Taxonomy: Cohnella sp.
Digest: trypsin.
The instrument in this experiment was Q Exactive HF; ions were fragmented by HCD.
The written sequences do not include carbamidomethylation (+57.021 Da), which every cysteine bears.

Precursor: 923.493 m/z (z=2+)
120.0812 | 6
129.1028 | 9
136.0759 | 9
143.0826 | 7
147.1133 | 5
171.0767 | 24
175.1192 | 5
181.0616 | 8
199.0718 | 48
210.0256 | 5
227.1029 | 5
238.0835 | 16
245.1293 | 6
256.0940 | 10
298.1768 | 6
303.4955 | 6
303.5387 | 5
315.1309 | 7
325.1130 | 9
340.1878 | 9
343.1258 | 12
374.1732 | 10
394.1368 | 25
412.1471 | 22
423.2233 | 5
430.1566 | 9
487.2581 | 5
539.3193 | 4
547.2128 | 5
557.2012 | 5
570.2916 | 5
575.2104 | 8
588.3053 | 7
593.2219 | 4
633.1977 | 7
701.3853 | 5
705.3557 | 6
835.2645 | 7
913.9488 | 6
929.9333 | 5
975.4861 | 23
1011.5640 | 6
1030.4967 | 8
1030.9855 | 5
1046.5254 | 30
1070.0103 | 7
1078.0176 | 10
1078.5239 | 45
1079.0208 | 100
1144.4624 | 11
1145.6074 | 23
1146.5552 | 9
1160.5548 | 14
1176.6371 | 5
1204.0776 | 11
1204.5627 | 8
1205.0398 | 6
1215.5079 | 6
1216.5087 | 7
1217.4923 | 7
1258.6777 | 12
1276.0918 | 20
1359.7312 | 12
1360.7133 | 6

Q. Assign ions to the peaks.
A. 120.0812 [F immonium], 175.1192 [y1], 245.1293 [b2], 340.1878 [internal PEL], 374.1732 [b3], 487.2581 [b4], 570.2916 [b5-18], 588.3053 [b5], 701.3853 [b6], 705.3557 [y7], 975.4861 [y10], 1046.5254 [y11], 1145.6074 [y12], 1258.6777 [y13], 1359.7312 [y14]

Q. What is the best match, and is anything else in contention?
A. FPELTIVAGNVATGEATR (high)